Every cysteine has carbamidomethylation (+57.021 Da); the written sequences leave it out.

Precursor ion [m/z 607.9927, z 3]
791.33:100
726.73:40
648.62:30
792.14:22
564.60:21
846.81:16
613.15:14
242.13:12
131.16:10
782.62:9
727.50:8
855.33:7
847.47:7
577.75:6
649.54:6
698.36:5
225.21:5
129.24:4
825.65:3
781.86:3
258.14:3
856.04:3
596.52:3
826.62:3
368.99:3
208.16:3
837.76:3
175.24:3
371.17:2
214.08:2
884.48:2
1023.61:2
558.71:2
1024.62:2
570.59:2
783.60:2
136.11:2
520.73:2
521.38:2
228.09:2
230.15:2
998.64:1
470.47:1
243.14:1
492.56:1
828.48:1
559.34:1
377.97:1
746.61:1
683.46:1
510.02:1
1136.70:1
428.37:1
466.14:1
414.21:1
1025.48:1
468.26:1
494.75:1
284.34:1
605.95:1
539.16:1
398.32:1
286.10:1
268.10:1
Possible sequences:
1) IQEGVAALGGYGEVFRR [secure, 99%]
Modifications: none; Theoretical neutral mass: 1820.9533 Da; Precursor mass error: +1.6 ppm; Share of listed intensity explained: 62%; Observed mass: 1820.956 Da
Matched peaks:
y1	175.24
y11(2+)	613.15
y12(2+)	648.62
y13(2+)	698.36
y14(2+)	726.73
y15(2+)	791.33
y16(2+)	855.33
b2	242.13
b3	371.17
b8	782.62
y9-NH3	1023.61
y16-H2O(3+)	564.60
b2-NH3	225.21
b8 13C	783.60

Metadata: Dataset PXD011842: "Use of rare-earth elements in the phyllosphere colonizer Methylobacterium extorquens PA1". The sample was prepared from Methylorubrum extorquens PA1. Protease for the digest: trypsin. MS instrument: Orbitrap Fusion | fragmentation: HCD. The fragment scans are low resolution (about ±0.5 m/z).